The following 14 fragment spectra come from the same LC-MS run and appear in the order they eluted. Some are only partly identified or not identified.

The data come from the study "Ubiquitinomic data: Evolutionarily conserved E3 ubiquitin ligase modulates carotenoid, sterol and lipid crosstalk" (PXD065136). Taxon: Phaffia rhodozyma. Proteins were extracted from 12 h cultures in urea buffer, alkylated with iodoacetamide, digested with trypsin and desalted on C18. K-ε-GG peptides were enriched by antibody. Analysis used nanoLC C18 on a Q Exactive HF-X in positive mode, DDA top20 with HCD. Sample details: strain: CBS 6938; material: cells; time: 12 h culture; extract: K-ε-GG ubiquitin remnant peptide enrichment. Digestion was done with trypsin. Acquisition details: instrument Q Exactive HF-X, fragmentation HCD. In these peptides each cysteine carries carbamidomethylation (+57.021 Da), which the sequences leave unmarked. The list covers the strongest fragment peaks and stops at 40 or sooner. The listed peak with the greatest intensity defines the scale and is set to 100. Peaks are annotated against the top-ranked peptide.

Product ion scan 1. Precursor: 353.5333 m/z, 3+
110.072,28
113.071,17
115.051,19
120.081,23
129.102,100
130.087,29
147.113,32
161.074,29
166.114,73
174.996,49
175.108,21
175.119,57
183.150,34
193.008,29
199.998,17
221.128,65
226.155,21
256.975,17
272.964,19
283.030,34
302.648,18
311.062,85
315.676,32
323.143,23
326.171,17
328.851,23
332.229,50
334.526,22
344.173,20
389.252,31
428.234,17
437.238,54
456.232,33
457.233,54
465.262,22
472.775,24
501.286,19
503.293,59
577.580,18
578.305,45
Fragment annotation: 147.113 [y1 +K]; 389.252 [y2 +K[GG]]; 226.155 [b2 +KP]; 129.102 [y1-H2O]; 130.087 [y1-NH3]; 457.233 [y7-NH3²⁺]; 437.238 [b4-NH3]
Candidates, best first:
#1 KPLDSEK[GG]K (good)
Mods: a diglycine remnant of ubiquitin on K7
Chemical formula: C45H79N13O16
Intensity explained: 23%
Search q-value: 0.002
Residues the ladder does not order: K1-P2, L3-E6

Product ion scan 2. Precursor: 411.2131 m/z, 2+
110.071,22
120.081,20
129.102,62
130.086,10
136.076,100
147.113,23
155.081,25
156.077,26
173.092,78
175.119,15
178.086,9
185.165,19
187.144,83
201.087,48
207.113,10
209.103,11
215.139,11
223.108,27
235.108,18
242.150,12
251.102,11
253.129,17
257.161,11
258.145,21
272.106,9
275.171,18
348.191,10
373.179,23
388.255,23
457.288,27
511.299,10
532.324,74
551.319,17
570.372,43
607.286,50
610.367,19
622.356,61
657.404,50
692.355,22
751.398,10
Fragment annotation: 147.113 [y1 +K]; 607.286 [y7]; 215.139 [b2 +TL]; 129.102 [y1-H2O]; 130.086 [y1-NH3]; 187.144 [a2]
Candidates, best first:
#1 TLGAGSMGK (good)
Mods: none
Chemical formula: C33H60N10O12S
Intensity explained: 21%
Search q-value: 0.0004
Residues the ladder does not order: T1-L2, G3-G8

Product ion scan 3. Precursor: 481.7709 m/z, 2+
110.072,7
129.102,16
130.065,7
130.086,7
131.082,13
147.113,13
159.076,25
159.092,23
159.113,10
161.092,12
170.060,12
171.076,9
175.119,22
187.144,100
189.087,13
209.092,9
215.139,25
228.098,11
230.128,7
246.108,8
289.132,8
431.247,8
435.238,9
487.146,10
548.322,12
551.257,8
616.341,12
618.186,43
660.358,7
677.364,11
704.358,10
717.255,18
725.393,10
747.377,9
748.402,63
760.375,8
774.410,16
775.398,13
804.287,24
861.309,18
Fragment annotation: 147.113 [y1 +K]; 435.238 [y3 +CK]; 548.322 [y4 +L]; 677.364 [y5 +E]; 748.402 [y6 +A]; 431.247 [y7²⁺ +L]; 215.139 [b2 +TL]; 129.102 [y1-H2O]; 130.086 [y1-NH3]; 187.144 [a2]
Candidates, best first:
#1 TLAELCKK (firm)
Mods: only the fixed ones
Chemical formula: C41H75N11O13S
Intensity explained: 40%
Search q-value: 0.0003
Residues the ladder does not order: C6-K7

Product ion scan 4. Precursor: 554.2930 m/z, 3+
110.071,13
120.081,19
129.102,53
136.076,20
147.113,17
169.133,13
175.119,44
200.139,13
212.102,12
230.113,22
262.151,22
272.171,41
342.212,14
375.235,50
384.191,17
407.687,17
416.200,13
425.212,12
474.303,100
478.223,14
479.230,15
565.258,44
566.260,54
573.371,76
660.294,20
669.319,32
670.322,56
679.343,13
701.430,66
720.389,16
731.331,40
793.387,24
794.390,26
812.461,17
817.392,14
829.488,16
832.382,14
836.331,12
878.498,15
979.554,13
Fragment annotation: 175.119 [y1 +R]; 375.235 [y3 +SI]; 474.303 [y4 +V]; 573.371 [y5 +V]; 701.430 [y6 +Q]; 829.488 [y7 +Q]; 660.294 [b6]; 731.331 [b7 +A]; 832.382 [b8 +T]; 342.212 [y6-H2O²⁺]; 812.461 [y7-NH3]; 407.687 [b8-H2O²⁺]; 272.171 [a2]; 212.102 [internal-TQ-H2O]; 230.113 [internal-TQ]
Candidates, best first:
#1 K[GG]GESSGATQQVVSIR (firm)
Mods: a diglycine remnant of ubiquitin on K1
Chemical formula: C67H117N23O26
Intensity explained: 50%
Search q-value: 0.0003
Residues the ladder does not order: K1-G6, S13-I14

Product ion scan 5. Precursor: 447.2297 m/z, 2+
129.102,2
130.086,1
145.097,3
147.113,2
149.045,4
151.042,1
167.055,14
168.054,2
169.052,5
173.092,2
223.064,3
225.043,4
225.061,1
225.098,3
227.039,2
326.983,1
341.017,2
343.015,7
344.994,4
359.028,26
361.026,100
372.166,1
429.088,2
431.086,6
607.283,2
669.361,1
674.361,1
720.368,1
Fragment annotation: 147.113 [y1 +K]; 669.361 [y5]; 225.098 [b2 +SH]; 372.166 [b3 +F]; 129.102 [y1-H2O]; 130.086 [y1-NH3]
Candidates, best first:
#1 SHFVFEK (good)
Mods: none
Chemical formula: C43H60N10O11
Intensity explained: 5%
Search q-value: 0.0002
Residues the ladder does not order: S1-H2, V4-E6

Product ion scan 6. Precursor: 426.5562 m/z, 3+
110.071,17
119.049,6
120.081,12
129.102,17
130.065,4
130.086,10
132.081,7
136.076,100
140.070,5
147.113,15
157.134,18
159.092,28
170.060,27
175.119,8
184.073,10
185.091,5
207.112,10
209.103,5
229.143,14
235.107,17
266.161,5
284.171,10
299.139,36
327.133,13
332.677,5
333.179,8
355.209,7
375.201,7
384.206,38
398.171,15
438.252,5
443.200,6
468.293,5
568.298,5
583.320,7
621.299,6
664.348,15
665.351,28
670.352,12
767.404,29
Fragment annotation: 147.113 [y1 +K]; 284.171 [y2 +H]; 355.209 [y3 +A]; 468.293 [y4 +I]; 583.320 [y5 +D]; 670.352 [y6 +S]; 767.404 [y7 +P]; 384.206 [y7²⁺]; 327.133 [b2 +YY]; 398.171 [b3 +A]; 129.102 [y1-H2O]; 130.086 [y1-NH3]; 266.161 [y2-H2O]; 375.201 [y7-H2O²⁺]; 299.139 [a2]; 185.091 [internal-PS]; 207.112 [internal-YA-CO]; 209.103 [internal-AH]; 235.107 [internal-YA]; 621.299 [internal-PSDIAH]; 110.071 [imm(H)]; 136.076 [imm(Y)]
Candidates, best first:
#1 YYALPSDIAHK (firm)
Mods: none
Chemical formula: C60H88N14O17
Intensity explained: 65%
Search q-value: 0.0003
Residues the ladder does not order: none

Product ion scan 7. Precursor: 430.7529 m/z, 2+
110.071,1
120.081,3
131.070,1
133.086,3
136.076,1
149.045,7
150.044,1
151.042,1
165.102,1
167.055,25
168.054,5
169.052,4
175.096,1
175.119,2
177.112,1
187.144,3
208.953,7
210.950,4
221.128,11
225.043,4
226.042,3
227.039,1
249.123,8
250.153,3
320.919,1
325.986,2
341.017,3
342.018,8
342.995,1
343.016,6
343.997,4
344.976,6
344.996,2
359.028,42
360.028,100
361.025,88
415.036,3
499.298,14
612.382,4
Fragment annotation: 175.119 [y1 +R]; 499.298 [y5]; 250.153 [y5²⁺]; 612.382 [y6 +L]; 249.123 [b2 +TF]; 221.128 [a2]; 120.081 [imm(F)]
Candidates, best first:
#1 TFLPGVAR (good)
Mods: none
Chemical formula: C40H65N11O10
Intensity explained: 12%
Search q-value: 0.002
Residues the ladder does not order: T1-F2, P4-A7

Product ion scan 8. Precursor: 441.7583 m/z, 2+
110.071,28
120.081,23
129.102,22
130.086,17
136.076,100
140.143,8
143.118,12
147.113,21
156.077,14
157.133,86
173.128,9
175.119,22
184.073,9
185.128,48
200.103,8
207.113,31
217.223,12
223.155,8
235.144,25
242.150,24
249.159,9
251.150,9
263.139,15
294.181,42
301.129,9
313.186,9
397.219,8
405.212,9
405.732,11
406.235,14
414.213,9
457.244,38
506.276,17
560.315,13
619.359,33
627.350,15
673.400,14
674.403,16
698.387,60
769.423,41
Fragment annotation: 147.113 [y1 +K]; 294.181 [y2 +F]; 457.244 [y3 +Y]; 627.350 [y5 +GI]; 698.387 [y6 +A]; 769.423 [y7 +A]; 185.128 [b2 +LA]; 313.186 [b4 +AG]; 129.102 [y1-H2O]; 130.086 [y1-NH3]; 157.133 [a2]; 200.103 [internal-AAG]; 242.150 [internal-AGI]; 405.212 [internal-AGIY]; 120.081 [imm(F)]; 136.076 [imm(Y)]
Candidates, best first:
#1 LAAGIYFK (firm)
Mods: none
Chemical formula: C44H67N9O10
Intensity explained: 61%
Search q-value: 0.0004
Residues the ladder does not order: none

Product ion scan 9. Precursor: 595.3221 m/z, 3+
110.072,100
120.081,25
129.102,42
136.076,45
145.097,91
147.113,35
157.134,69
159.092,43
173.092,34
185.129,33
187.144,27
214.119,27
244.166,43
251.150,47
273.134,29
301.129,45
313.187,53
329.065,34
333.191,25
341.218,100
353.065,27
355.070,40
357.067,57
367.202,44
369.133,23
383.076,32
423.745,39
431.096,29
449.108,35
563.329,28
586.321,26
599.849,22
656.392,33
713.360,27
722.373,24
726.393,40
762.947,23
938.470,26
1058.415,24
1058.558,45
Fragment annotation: 147.113 [y1 +K]; 244.166 [y2 +P]; 341.218 [y3 +P]; 367.202 [y7²⁺]; 423.745 [y8²⁺ +I]; 1058.558 [y10 +PD]; 185.129 [b2 +AL]; 313.187 [b3 +Q]; 563.329 [b5 +IH]; 726.393 [b6 +Y]; 938.470 [b8 +PD]; 722.373 [b13²⁺]; 129.102 [y1-H2O]; 713.360 [b13-H2O²⁺]; 157.134 [a2]; 251.150 [internal-IH]; 273.134 [internal-HY-CO]; 301.129 [internal-HY]; 110.072 [imm(H)]; 136.076 [imm(Y)]
Candidates, best first:
#1 ALQIHYPDIHGPTPPK (firm)
Mods: none
Chemical formula: C83H126N22O22
Intensity explained: 58%
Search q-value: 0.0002
Residues the ladder does not order: A1-L2, I4-H5, P7-D8, H10-T13

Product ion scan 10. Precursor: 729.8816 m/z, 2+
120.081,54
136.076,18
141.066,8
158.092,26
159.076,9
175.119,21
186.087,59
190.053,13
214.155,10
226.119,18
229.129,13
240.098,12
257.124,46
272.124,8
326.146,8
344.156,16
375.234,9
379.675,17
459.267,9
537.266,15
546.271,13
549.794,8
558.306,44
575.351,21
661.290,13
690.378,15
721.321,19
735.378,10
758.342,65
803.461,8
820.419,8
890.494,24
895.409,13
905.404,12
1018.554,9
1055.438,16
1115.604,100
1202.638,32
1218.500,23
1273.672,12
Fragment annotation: 175.119 [y1 +R]; 375.234 [y3 +SI]; 575.351 [y5 +SL]; 690.378 [y6 +D]; 803.461 [y7 +L]; 890.494 [y8 +S]; 1018.554 [y9 +Q]; 1115.604 [y10 +P]; 558.306 [y10²⁺]; 1202.638 [y11 +S]; 1273.672 [y12 +A]; 186.087 [b2 +NA]; 257.124 [b3 +A]; 344.156 [b4 +S]; 549.794 [y10-NH3²⁺]; 240.098 [b3-NH3]; 326.146 [b4-H2O]; 158.092 [a2]; 229.129 [a3]; 141.066 [internal-AS-H2O]; 159.076 [internal-AS]; 226.119 [internal-PQ]
Candidates, best first:
#1 NAASPQSLDSLSIR (firm)
Mods: none
Chemical formula: C60H103N19O23
Intensity explained: 61%
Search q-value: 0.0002
Residues the ladder does not order: N1-A2, S10-L11, S12-I13
Probably co-isolated: QLYCCFEANVR, 2+, precursor 730.33. Ions: 459.267 [y4]; 735.378 [y6]; 895.409 [y7]; 1055.438 [y8]; 1218.500 [y9]

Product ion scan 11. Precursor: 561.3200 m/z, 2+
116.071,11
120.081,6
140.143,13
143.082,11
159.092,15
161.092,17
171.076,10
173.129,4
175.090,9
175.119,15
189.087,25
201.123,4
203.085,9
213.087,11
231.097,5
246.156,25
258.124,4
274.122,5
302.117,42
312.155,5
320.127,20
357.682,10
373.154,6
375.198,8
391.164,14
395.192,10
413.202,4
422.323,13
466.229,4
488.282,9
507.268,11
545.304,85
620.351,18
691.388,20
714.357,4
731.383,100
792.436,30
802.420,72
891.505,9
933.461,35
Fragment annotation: 175.119 [y1 +R]; 120.081 [imm(F)]
Candidates, best first:
#1 IAFTGSVITGR (tentative)
Probably co-isolated: ETVTALNAFR, 2+, precursor 561.30. Ions: 231.097 [b2]; 507.268 [y4]; 620.351 [y5]; 691.388 [y6]; 792.436 [y7]; 891.505 [y8]

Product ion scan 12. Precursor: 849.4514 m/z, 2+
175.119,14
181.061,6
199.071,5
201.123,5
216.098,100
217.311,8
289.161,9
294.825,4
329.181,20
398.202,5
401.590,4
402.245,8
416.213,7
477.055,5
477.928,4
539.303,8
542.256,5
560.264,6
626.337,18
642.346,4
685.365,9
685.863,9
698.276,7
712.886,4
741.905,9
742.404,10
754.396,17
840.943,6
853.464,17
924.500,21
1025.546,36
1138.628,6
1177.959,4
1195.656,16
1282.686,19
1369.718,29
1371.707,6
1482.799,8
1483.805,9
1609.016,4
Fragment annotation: 175.119 [y1 +R]; 289.161 [y2 +N]; 402.245 [y3 +L]; 539.303 [y4 +H]; 626.337 [y5 +S]; 754.396 [y6 +Q]; 853.464 [y7 +V]; 924.500 [y8 +A]; 1025.546 [y9 +T]; 1138.628 [y10 +L]; 1195.656 [y11 +G]; 1282.686 [y12 +S]; 1369.718 [y13 +S]; 685.365 [y13²⁺]; 1482.799 [y14 +I]; 741.905 [y14²⁺]; 216.098 [b2 +SQ]; 329.181 [b3 +I]; 416.213 [b4 +S]; 560.264 [b6 +SG]; 199.071 [b2-NH3]; 398.202 [b4-H2O]; 542.256 [b6-H2O]; 840.943 [parent-NH3²⁺]; 201.123 [internal-IS]; 685.863 [y13²⁺ isotope]; 742.404 [y14²⁺ isotope]; 1483.805 [y14 isotope]
Candidates, best first:
#1 SQISSGLTAVQSHLNR (firm)
Mods: none
Chemical formula: C70H120N24O25
Intensity explained: 88%
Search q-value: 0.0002
Residues the ladder does not order: S1-Q2

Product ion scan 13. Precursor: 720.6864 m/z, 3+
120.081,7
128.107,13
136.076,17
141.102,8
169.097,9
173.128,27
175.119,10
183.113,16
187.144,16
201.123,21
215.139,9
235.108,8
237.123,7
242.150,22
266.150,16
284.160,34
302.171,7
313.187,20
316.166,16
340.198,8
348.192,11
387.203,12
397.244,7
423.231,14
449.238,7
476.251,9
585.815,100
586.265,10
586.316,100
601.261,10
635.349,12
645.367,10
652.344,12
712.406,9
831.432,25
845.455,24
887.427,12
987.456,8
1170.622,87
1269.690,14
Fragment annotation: 845.455 [y6]; 423.231 [y6²⁺]; 887.427 [y15²⁺]; 169.097 [b2 +AP]; 316.166 [b3 +F]; 387.203 [b4 +A]; 652.344 [b7 +PPA]; 987.456 [b10 +YGD]; 141.102 [a2]; 120.081 [imm(F)]; 136.076 [imm(Y)]
Candidates, best first:
#1 APFAPPAYGDAQEPDMKK[GG]L (tentative)
#2 APFAPPAYGDAQEPDMK[GG]KL (tentative)

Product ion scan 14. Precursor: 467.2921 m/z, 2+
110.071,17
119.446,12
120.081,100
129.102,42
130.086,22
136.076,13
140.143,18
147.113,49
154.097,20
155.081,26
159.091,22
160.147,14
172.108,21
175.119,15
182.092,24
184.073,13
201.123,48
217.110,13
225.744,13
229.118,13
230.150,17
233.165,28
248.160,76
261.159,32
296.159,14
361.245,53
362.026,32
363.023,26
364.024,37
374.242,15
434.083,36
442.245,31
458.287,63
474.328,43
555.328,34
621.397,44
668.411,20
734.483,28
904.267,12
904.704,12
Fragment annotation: 147.113 [y1 +K]; 248.160 [y2 +T]; 361.245 [y3 +L]; 474.328 [y4 +I]; 621.397 [y5 +F]; 734.483 [y6 +L]; 129.102 [y1-H2O]; 130.086 [y1-NH3]; 230.150 [y2-H2O]; 182.092 [b2-H2O]; 296.159 [b3-NH3]; 442.245 [b4-H2O]; 555.328 [b5-H2O]; 668.411 [b6-H2O]; 172.108 [a2]; 458.287 [parent-H2O²⁺]; 233.165 [internal-LF-CO]; 261.159 [internal-LF]; 374.242 [internal-LFI]; 120.081 [imm(F)]
Candidates, best first:
#1 QALFILTK (firm)
Mods: none
Chemical formula: C45H76N10O11
Intensity explained: 65%
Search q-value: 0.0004
Residues the ladder does not order: Q1-A2